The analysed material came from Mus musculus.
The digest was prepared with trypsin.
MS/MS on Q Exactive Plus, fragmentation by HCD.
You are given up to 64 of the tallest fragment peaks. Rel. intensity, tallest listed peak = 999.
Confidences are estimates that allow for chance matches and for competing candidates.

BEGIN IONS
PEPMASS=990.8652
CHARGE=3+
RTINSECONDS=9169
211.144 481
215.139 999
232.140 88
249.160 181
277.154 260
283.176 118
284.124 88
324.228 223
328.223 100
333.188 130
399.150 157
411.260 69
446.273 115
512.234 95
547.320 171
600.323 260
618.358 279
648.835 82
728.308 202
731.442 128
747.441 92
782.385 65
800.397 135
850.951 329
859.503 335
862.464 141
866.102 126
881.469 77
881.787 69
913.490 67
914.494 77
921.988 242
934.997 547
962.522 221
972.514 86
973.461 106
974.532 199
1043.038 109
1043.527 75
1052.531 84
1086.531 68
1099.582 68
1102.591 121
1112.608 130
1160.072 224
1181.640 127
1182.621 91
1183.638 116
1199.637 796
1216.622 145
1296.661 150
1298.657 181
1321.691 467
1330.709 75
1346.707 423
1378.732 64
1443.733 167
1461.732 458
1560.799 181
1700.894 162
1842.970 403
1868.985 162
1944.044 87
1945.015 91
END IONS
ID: TIIPLISQC(+57.02)TPK(+58.01)VDFPQDQLATLTGR 0.35
Precursor neutral mass: 2969.574 Da
Peak identities: [(232.140, "y2"), (333.188, "y3"), (446.273, "y4"), (547.320, "y5"), (618.358, "y6"), (731.442, "y7"), (859.503, "y8"), (974.532, "y9"), (1102.591, "y10"), (1199.637, "y11"), (600.323, "y11(2+)"), (1346.707, "y12"), (1461.732, "y13"), (1560.799, "y14"), (1945.015, "y17"), (881.787, "y23(3+)"), (1378.732, "y24(2+)"), (215.139, "b2"), (328.223, "b3"), (1868.985, "b16"), (934.997, "b16(2+)"), (1181.640, "y11-H2O"), (1182.621, "y11-NH3"), (1443.733, "y13-H2O"), (211.144, "int. IP"), (324.228, "int. IIP"), (411.260, "int. PLIS")]